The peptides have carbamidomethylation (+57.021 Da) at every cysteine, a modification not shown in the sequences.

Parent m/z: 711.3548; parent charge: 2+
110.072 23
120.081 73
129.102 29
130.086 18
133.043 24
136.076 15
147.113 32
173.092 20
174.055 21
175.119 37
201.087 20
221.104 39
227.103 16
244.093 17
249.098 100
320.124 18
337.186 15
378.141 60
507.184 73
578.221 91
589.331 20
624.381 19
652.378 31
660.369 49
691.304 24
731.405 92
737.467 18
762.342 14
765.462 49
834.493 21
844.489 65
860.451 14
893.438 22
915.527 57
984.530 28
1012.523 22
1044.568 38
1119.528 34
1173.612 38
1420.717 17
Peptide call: (pyro)-QHEEALAALTAER - confident
Chemical formula: C60H96N18O22; Calculated monoisotopic mass: 1420.6947 Da; Error: +0.3 ppm; Precursor neutral mass: 1420.695 Da
Peak annotations:
110.072 23 immonium H
120.081 73 n/a
129.102 29 n/a
130.086 18 n/a
133.043 24 n/a
136.076 15 n/a
147.113 32 n/a
173.092 20 internal TA
174.055 21 n/a
175.119 37 y1
201.087 20 internal EA
221.104 39 a2
227.103 16 n/a
244.093 17 n/a
249.098 100 b2
320.124 18 n/a
337.186 15 n/a
378.141 60 b3
507.184 73 b4
578.221 91 b5
589.331 20 y5
624.381 19 n/a
652.378 31 n/a
660.369 49 y6
691.304 24 b6
731.405 92 y7
737.467 18 n/a
762.342 14 b7
765.462 49 n/a
834.493 21 n/a
844.489 65 y8
860.451 14 n/a
893.438 22 n/a
915.527 57 y9
984.530 28 n/a
1012.523 22 n/a
1044.568 38 y10
1119.528 34 n/a
1173.612 38 y11
1420.717 17 n/a

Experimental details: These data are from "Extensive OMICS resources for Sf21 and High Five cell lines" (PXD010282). The study covers Spodoptera frugiperda and Trichoplusia ni. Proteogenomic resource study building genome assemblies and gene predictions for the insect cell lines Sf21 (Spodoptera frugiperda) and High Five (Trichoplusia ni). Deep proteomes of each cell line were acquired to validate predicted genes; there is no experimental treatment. Experimental condition: strain: Sf21; material: cells; extract: tryptic peptides, high pH reversed-phase prefractionated; method: MaxQuant Andromeda peak list, HCD FTMS. Enzyme: trypsin. Note that fragments of known charge are reported as if singly charged.